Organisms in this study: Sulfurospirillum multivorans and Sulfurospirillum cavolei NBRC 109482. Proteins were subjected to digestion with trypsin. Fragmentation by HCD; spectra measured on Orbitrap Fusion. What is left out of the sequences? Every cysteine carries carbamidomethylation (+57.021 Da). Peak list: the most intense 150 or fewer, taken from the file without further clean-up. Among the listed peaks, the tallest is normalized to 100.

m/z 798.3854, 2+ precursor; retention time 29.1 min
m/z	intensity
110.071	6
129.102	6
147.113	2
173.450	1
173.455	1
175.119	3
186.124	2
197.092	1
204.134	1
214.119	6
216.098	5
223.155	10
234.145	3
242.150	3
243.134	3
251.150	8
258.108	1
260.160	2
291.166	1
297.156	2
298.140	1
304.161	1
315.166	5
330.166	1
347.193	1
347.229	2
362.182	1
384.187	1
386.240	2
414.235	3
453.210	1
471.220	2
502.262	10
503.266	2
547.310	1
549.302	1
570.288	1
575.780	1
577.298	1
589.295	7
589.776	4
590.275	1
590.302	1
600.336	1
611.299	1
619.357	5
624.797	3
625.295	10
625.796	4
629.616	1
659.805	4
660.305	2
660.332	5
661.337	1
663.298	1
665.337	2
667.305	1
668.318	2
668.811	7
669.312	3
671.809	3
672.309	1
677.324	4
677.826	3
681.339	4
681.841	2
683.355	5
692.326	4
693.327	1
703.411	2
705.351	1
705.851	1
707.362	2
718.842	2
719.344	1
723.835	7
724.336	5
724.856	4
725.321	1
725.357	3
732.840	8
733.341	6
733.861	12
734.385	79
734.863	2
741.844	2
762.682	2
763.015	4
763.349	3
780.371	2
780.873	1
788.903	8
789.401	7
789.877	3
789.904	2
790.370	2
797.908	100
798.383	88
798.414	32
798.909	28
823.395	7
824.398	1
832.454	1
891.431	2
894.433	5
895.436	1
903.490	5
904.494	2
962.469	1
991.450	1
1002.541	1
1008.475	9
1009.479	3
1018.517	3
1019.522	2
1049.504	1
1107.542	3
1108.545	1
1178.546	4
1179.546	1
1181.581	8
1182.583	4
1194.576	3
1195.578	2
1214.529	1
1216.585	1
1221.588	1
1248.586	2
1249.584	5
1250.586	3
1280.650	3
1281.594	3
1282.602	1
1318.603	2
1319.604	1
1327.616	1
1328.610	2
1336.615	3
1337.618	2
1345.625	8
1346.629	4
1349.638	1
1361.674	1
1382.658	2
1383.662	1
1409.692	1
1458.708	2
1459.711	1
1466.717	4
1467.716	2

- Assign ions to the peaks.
  y2 +QI 260.160 | y3 +S 347.193 | y11 1216.585 | y12 +E 1345.625 | y13 +I 1458.708 | b2 +HI 251.150 | b5 +EER 665.337 | b7 +PE 891.431 | b8 +A 962.469 | b9 +S 1049.504 | b10 +E 1178.546 | b10++ 589.776 | b11 +A 1249.584 | b11++ 625.295 | b12 +S 1336.615 | b12++ 668.811 | b13++ +Q 732.840 | y2-H2O 242.150 | y2-NH3 243.134 | y3-NH3 330.166 | y12-H2O 1327.616 | y12-NH3 1328.610 | b3-H2O 362.182 | b12-H2O 1318.603 | b12-H2O++ 659.805 | b13-H2O++ 723.835 | a2 223.155 | a11 1221.588 | prec-NH3++ 789.877 | prec++ 798.383 | PEA internal 298.140 | imm H 110.071 | b10++ isotope 590.275 | b11++ isotope 625.796 | b12-H2O++ isotope 660.305 | b12++ isotope 669.312 | b13-H2O++ isotope 724.336 | b13++ isotope 733.341 | b10 isotope 1179.546 | b11 isotope 1250.586 | b12-H2O isotope 1319.604 | b12 isotope 1337.618 | y12 isotope 1346.629 | y13 isotope 1459.711

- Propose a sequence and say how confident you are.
  HIEERPEASEASQI
Reliability: very strong, 99%
Not ruled out: nothing close
Apparently also in the isolation window: KGEVYDAERAELSK (2+, m/z 797.91): y1 147.113 | b2 186.124 | y2 234.145 | b3 315.166 | y3 347.229 | b4 414.235 | y5 547.310 | b5 577.298 | b6 692.326 | y6 703.411 | y7 832.454 | y8 903.490 | y9 1018.517 | y10 1181.581 | b11 1248.586 | y11 1280.650 | b12 1361.674 | y12 1409.692 | y13 1466.717